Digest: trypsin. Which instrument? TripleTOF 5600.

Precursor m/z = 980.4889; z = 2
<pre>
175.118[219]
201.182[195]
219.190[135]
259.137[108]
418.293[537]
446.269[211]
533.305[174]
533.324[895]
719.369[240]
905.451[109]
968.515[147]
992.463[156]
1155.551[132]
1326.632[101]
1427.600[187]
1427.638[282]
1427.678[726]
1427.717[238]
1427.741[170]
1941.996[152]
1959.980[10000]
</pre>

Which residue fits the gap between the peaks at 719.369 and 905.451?
The gap equals 186.082 and corresponds to tryptophan (W), which has a residue mass of 186.079.

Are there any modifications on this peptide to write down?
Yes, an iTRAQ 8-plex tag on the N-terminus.

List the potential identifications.
1. (+304.21)-LDTGNYSWGSEAVTR, probable

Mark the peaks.
175.12: y1
446.27: y4
719.37: y7
905.45: y8
992.46: y9
1155.55: y10
1326.63: y12
1427.64: y13
418.29: b1
533.32: b2
968.52: b6
259.14: y2-NH3
1959.98: precursor

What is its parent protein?
40S ribosomal protein S8 (Ahy_A02g009999, A0A445EIR2), residues 61 to 75 (other genes whose proteins hold it: 4).